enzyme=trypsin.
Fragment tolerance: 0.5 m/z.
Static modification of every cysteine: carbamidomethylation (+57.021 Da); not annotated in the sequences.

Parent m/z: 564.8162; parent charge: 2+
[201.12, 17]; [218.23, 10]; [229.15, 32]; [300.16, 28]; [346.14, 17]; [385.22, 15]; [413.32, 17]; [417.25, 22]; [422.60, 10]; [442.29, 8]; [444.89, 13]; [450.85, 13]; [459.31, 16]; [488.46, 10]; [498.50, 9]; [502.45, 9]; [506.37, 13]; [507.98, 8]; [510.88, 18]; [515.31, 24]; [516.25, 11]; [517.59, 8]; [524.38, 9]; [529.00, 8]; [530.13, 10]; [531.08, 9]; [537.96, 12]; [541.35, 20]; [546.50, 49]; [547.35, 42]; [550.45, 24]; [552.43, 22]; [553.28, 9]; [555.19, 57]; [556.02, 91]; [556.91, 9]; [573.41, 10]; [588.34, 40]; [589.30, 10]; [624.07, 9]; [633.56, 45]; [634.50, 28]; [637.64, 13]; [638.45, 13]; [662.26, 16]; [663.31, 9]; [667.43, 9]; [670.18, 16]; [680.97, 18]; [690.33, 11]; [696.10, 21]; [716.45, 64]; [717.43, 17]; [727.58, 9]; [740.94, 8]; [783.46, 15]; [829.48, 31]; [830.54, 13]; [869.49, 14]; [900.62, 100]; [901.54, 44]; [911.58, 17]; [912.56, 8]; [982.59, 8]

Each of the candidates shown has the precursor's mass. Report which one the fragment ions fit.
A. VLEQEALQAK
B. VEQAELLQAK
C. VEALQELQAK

Answer C: VEALQELQAK.

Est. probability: 99%
Labelled peaks:
- a2 or y2-NH3, 201.12
- y2, 218.23
- b2, 229.15
- b3, 300.16
- y3, 346.14
- a4, 385.22
- b4, 413.32
- y8++, 450.85
- y4, 459.31
- y9++, 515.31
- b5, 541.35
- prec-H2O++, 556.02
- y5, 588.34
- y5 isotope, 589.30
- y6, 716.45
- y6 isotope, 717.43
- b7, 783.46
- y7, 829.48
- y7 isotope, 830.54
- y8, 900.62
- y8 isotope, 901.54
- b8, 911.58
- b8 isotope, 912.56
- b9, 982.59